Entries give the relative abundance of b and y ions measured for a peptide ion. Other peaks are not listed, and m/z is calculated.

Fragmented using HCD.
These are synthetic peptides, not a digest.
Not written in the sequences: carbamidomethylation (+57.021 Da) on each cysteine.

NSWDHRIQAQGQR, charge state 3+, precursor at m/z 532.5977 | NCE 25
| 175.1190 | 6 | y(1);
| 202.0822 | 29 | b(2);
| 360.1990 | 6 | y(3);
| 388.1616 | 10 | b(3);
| 398.6779 | 6 | b(6)++;
| 455.2199 | 6 | b(7)++;
| 478.7729 | 16 | y(8)++;
| 488.2576 | 6 | y(4);
| 503.1885 | 6 | b(4);
| 519.2492 | 10 | b(8)++;
| 547.3023 | 97 | y(9)++;
| 559.2947 | 10 | y(5);
| 604.8158 | 94 | y(10)++;
| 687.3533 | 6 | y(6);
| 697.8555 | 100 | y(11)++;
| 711.3371 | 3 | b(12)++;
| 741.3715 | 16 | y(12)++;
| 800.4373 | 3 | y(7)

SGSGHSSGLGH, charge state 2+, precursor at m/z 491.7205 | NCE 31
| 145.0608 | 4 | b(2);
| 156.0768 | 100 | y(1);
| 213.0982 | 27 | y(2);
| 347.6670 | 16 | y(7)++;
| 376.1777 | 11 | y(8)++;
| 383.2037 | 3 | y(4);
| 419.6937 | 18 | y(9)++;
| 426.1732 | 11 | b(5);
| 448.2045 | 11 | y(10)++;
| 470.2358 | 11 | y(5);
| 513.2052 | 8 | b(6);
| 557.2678 | 22 | y(6);
| 657.2587 | 4 | b(8);
| 694.3267 | 4 | y(7);
| 751.3482 | 4 | y(8);
| 770.3428 | 8 | b(9);
| 827.3642 | 18 | b(10)

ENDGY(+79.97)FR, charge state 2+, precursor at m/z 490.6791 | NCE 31
| 175.1190 | 29 | y(1);
| 244.0928 | 3 | b(2);
| 311.6229 | 3 | y(4)++;
| 322.1874 | 100 | y(2);
| 369.1364 | 3 | y(5)++;
| 565.2170 | 31 | y(3);
| 622.2385 | 69 | y(4);
| 737.2654 | 52 | y(5);
| 851.3083 | 6 | y(6)

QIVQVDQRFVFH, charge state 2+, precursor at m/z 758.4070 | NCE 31
| 156.0768 | 100 | y(1);
| 242.1499 | 40 | b(2);
| 303.1452 | 58 | y(2);
| 341.2183 | 19 | b(3);
| 402.2136 | 5 | y(3);
| 417.2245 | 3 | y(6)++;
| 469.2769 | 8 | b(4);
| 484.2696 | 2 | b(8)++;
| 524.2722 | 2 | y(8)++;
| 549.2820 | 6 | y(4);
| 557.8038 | 4 | b(9)++;
| 568.3453 | 3 | b(5);
| 588.3015 | 10 | y(9)++;
| 607.3380 | 3 | b(10)++;
| 637.8356 | 23 | y(10)++;
| 680.8723 | 5 | b(11)++;
| 683.3723 | 2 | b(6);
| 694.3777 | 5 | y(11)++;
| 705.3831 | 6 | y(5);
| 811.4308 | 3 | b(7);
| 833.4417 | 36 | y(6);
| 948.4686 | 29 | y(7);
| 967.5320 | 3 | b(8);
| 1047.5370 | 23 | y(8);
| 1114.6003 | 4 | b(9);
| 1175.5956 | 36 | y(9);
| 1213.6688 | 19 | b(10);
| 1274.6641 | 41 | y(10);
| 1360.7372 | 22 | b(11)

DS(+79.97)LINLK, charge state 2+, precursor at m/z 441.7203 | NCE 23
| 147.1128 | 13 | y(1);
| 244.1656 | 1 | y(4)++;
| 260.1969 | 12 | y(2);
| 283.0326 | 12 | b(2);
| 300.7076 | 3 | y(5)++;
| 374.2398 | 55 | y(3);
| 396.1166 | 6 | b(3);
| 487.3239 | 100 | y(4);
| 509.2007 | 2 | b(4);
| 600.4079 | 29 | y(5);
| 767.4063 | 2 | y(6)

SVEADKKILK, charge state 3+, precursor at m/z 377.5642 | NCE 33
| 147.1128 | 100 | y(1);
| 187.1077 | 38 | b(2);
| 260.1969 | 52 | y(2);
| 315.2391 | 24 | y(5)++;
| 372.7525 | 14 | y(6)++;
| 373.2809 | 24 | y(3);
| 408.2711 | 29 | y(7)++;
| 472.7924 | 24 | y(8)++;
| 501.3759 | 38 | y(4);
| 629.4709 | 19 | y(5);
| 744.4978 | 24 | y(6);
| 815.5349 | 19 | y(7)

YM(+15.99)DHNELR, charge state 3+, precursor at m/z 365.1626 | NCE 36
| 175.1190 | 73 | y(1);
| 288.2030 | 47 | y(2);
| 334.6774 | 42 | y(5)++;
| 392.1908 | 10 | y(6)++;
| 417.2456 | 30 | y(3);
| 531.2885 | 100 | y(4);
| 668.3475 | 21 | y(5);
| 783.3744 | 6 | y(6)

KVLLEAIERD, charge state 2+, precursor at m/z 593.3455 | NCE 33
| 228.1707 | 22 | b(2);
| 290.1459 | 10 | y(2);
| 341.2547 | 15 | b(3);
| 419.1885 | 7 | y(3);
| 454.3388 | 7 | b(4);
| 526.8268 | 2 | b(9)++;
| 532.2725 | 12 | y(4);
| 583.3813 | 2 | b(5);
| 603.3097 | 39 | y(5);
| 732.3522 | 56 | y(6);
| 845.4363 | 54 | y(7);
| 958.5204 | 100 | y(8);
| 1057.5887 | 32 | y(9)

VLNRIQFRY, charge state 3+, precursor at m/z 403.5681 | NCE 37
| 182.0812 | 12 | y(1);
| 213.1598 | 4 | b(2);
| 242.1555 | 4 | b(4)++;
| 338.1823 | 7 | y(2);
| 441.7509 | 6 | y(6)++;
| 483.3038 | 2 | b(4);
| 485.2507 | 17 | y(3);
| 498.7723 | 69 | y(7)++;
| 555.3143 | 100 | y(8)++;
| 613.3093 | 35 | y(4);
| 726.3933 | 35 | y(5)

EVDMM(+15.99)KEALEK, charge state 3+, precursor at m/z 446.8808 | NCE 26
| 147.1128 | 10 | y(1);
| 229.1183 | 2 | b(2);
| 276.1554 | 5 | y(2);
| 359.2107 | 7 | y(6)++;
| 389.2395 | 11 | y(3);
| 432.7284 | 32 | y(7)++;
| 460.2766 | 15 | y(4);
| 498.2487 | 31 | y(8)++;
| 555.7621 | 100 | y(9)++;
| 589.3192 | 9 | y(5);
| 605.2963 | 5 | y(10)++;
| 717.4141 | 6 | y(6);
| 864.4495 | 2 | y(7)

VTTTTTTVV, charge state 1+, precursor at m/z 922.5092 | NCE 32
| 201.1234 | 100 | b(2);
| 217.1547 | 26 | y(2);
| 302.1711 | 51 | b(3);
| 318.2024 | 9 | y(3);
| 403.2187 | 69 | b(4);
| 419.2500 | 6 | y(4);
| 504.2664 | 60 | b(5);
| 605.3141 | 20 | b(6);
| 706.3618 | 17 | b(7)

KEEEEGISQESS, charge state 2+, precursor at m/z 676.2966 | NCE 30
| 106.0499 | 16 | y(1);
| 193.0819 | 68 | y(2);
| 258.1448 | 11 | b(2);
| 322.1245 | 18 | y(3);
| 387.1874 | 11 | b(3);
| 537.2151 | 14 | y(5);
| 580.2593 | 28 | b(10)++;
| 645.2726 | 20 | b(5);
| 702.2941 | 29 | b(6);
| 815.3781 | 100 | b(7);
| 902.4102 | 38 | b(8);
| 1030.4688 | 45 | b(9);
| 1159.5114 | 43 | b(10)

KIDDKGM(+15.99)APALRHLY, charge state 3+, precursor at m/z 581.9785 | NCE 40
| 182.0812 | 24 | y(1);
| 242.1863 | 7 | b(2);
| 295.1652 | 7 | y(2);
| 357.2133 | 7 | b(3);
| 432.2242 | 11 | y(3);
| 435.2532 | 18 | y(7)++;
| 470.7718 | 4 | y(8)++;
| 472.2402 | 11 | b(4);
| 572.8002 | 5 | y(10)++;
| 588.3253 | 11 | y(4);
| 600.3351 | 4 | b(5);
| 636.8477 | 5 | y(11)++;
| 656.8557 | 2 | b(12)++;
| 657.3566 | 5 | b(6);
| 694.3612 | 4 | y(12)++;
| 701.4093 | 16 | y(5);
| 725.3852 | 4 | b(13)++;
| 751.8746 | 4 | y(13)++;
| 772.4464 | 27 | y(6);
| 808.4167 | 4 | y(14)++;
| 869.4992 | 100 | y(7);
| 940.5363 | 25 | y(8);
| 1144.5931 | 7 | y(10)

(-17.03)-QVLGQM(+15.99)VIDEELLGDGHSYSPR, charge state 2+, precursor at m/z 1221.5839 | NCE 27
| 175.1190 | 15 | y(1);
| 272.1717 | 37 | y(2);
| 324.1918 | 8 | b(3);
| 359.2037 | 31 | y(3);
| 509.2718 | 26 | b(5);
| 522.2671 | 16 | y(4);
| 609.2991 | 31 | y(5);
| 656.3073 | 99 | b(6);
| 746.3580 | 11 | y(6);
| 755.3756 | 55 | b(7);
| 803.3795 | 47 | y(7);
| 868.4597 | 34 | b(8);
| 893.9340 | 7 | y(16)++;
| 918.4064 | 15 | y(8);
| 967.4517 | 13 | y(17)++;
| 975.4279 | 100 | y(9);
| 983.4866 | 12 | b(9);
| 1059.9917 | 30 | y(19)++;
| 1088.5120 | 46 | y(10);
| 1116.5337 | 12 | y(20)++;
| 1201.5961 | 28 | y(11);
| 1241.5718 | 15 | b(11);
| 1330.6385 | 17 | y(12);
| 1459.6812 | 31 | y(13);
| 1574.7081 | 49 | y(14);
| 1687.7922 | 27 | y(15);
| 1786.8606 | 15 | y(16)